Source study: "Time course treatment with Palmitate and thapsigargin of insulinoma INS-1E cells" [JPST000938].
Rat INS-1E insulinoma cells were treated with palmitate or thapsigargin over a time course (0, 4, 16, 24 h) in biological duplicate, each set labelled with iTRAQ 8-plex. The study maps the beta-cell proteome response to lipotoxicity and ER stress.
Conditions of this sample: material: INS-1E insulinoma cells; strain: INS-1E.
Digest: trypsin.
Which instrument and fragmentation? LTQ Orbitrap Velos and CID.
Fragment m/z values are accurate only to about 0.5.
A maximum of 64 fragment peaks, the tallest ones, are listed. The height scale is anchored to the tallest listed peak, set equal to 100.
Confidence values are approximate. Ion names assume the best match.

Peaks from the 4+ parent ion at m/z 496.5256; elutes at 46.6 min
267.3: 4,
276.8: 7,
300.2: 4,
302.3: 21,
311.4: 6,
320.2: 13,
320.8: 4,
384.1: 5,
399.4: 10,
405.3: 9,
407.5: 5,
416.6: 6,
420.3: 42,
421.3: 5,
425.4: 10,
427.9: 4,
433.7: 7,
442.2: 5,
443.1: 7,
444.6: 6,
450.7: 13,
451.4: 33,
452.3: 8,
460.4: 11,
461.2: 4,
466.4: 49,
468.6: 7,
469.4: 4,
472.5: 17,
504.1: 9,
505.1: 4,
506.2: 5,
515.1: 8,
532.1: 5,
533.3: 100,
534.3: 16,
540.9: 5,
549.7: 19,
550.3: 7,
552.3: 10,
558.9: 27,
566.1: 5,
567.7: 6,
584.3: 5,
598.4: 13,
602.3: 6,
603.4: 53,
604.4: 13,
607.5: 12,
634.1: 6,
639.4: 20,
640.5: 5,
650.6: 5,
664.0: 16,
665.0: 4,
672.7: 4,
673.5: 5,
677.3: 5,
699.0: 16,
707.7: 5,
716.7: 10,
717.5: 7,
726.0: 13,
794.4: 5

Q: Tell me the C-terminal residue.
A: Lysine, written K.

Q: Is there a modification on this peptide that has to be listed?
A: Yes, the peptide is modified: an iTRAQ 8-plex tag on the N-terminus and an iTRAQ 8-plex tag on K13.

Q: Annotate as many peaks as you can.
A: 451.4 [y1 +K[+304.2054]]; 552.3 [y2 +T]; 639.4 [y3 +S]; 320.2 [y3++]; 425.4 [y5++ +PI]; 677.3 [y10++]; 726.0 [y11++ +P]; 420.3 [b1 +[+304.2054]-D]; 533.3 [b2 +I]; 716.7 [b11++]; 558.9 [b8-H2O++]; 607.5 [b9-H2O++]; 664.0 [b10-H2O++]; 421.3 [b1 iso1]; 452.3 [y1 iso1]; 534.3 [b2 iso1]; 640.5 [y3 iso1]

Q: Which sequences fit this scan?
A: [+304.2054]-DIPSDSQSPISTK[+304.2054]
Chance of being right: 99%
Also possible: none in contention